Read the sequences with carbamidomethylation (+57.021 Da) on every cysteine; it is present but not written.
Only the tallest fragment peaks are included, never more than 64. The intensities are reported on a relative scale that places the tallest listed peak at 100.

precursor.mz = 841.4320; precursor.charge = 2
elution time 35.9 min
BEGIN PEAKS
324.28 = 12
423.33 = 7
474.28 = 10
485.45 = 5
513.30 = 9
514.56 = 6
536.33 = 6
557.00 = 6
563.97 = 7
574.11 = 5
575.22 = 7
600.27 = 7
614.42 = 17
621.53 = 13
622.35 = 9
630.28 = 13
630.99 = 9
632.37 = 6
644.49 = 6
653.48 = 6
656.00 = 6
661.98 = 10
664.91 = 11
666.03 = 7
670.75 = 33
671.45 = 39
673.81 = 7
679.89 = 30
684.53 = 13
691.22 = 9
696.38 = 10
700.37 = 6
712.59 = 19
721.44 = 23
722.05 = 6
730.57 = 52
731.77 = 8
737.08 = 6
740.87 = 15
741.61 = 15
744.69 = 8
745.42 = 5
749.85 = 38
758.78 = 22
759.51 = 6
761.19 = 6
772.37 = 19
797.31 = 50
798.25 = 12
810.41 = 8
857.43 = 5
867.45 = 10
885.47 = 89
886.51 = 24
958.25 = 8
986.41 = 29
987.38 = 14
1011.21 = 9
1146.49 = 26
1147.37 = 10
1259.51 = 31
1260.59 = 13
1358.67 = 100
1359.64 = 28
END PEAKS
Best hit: NLRESATITCLVTGF
Match confidence: very high
Not ruled out: none
Chemical formula: C72H120N20O24S; Mass error: -0.6 ppm; Matched intensity: 61%; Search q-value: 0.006; Order not fixed by the main ion series: N1-E4, G14-F15
Peak assignments:
324.28 y3
423.33 y4
513.30 b4
536.33 y5
600.27 b5
630.28 b11 2+
671.45 b6
679.89 b12 2+
696.38 y6
730.57 b13 2+
772.37 b7
797.31 y7
798.25 y7 isotope
857.43 a8
867.45 b8-H2O
885.47 b8
886.51 b8 isotope
986.41 b9
987.38 b9 isotope
1146.49 b10
1147.37 b10 isotope
1259.51 b11
1260.59 b11 isotope
1358.67 b12
1359.64 b12 isotope

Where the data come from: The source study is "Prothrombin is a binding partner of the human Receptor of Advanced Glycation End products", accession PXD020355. The sample material stems from Homo sapiens. Sample details: material: plasma; extract: pull-down eluate, SDS-PAGE gel band, trypsin and chymotrypsin in-gel digest; fraction: gel spot 38. Peptides were generated by digestion with chymotrypsin. Spectra from LTQ Orbitrap, fragmentation method CID. The fragment scans are low resolution (about ±0.5 m/z).